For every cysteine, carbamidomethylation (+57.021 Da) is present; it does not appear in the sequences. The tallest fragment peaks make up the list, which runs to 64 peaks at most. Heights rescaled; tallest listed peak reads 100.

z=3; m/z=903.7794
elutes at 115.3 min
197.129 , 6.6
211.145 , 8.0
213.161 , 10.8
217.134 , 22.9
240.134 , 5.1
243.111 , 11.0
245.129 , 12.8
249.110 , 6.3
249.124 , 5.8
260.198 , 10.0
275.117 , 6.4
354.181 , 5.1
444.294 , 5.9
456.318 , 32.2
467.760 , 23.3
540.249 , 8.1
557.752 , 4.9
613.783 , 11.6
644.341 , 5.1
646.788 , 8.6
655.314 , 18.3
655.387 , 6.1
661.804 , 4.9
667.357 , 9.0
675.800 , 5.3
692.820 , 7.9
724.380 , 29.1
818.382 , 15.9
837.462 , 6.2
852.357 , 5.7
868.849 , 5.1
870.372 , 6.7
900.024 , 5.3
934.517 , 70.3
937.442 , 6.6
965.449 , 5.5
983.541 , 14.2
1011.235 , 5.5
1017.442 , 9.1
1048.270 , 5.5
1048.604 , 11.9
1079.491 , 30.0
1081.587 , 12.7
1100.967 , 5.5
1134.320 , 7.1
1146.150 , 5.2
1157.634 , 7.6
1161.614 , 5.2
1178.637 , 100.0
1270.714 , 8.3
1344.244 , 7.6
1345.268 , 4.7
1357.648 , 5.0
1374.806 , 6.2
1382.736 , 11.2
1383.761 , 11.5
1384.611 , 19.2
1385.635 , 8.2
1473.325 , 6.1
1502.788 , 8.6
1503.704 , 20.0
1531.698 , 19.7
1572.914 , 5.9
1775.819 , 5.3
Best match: RPTGQDYFNFTGFPFPLGPFFTR - 99%
Mods: none
Molecular formula: C132H177N31O32
Cleavages seen: 13 of 22
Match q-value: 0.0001
Source protein: Uncharacterized protein (CHLRE_13g562750v5, A0A2K3CZ18)
Protein positions: 123-145
Precursor neutral mass: 2708.316 Da
Residues the ladder does not order: R1-D6, P19-R23
Labelled peaks: 1178.637 y10+ | 934.517 y8+ | 1079.491 b9+ | 724.380 y6+ | 467.760 y8++ | 217.134 internal FP-CO | 1503.704 a13+ | 1531.698 b13+ | 655.314 b6+ | 818.382 b7+ | 245.129 internal FP | 1081.587 y9+ | 613.783 b10++ | 1382.736 y12+ | 667.357 y5+ | 540.249 b9++ | 211.145 internal PL | 692.820 b12++ | 837.462 y7+ | 249.124 internal FT | 965.449 b8+ | 1775.819 b15+ | 1161.614 y10-NH3+ | 354.181 y6-NH3++

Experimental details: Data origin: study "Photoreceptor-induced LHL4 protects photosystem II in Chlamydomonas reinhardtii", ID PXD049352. Sample organism: Chlamydomonas reinhardtii. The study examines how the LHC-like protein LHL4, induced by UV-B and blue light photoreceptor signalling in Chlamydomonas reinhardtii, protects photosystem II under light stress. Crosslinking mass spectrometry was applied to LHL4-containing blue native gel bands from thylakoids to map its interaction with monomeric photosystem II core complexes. Digest: trypsin. Data were collected on Orbitrap Exploris 480.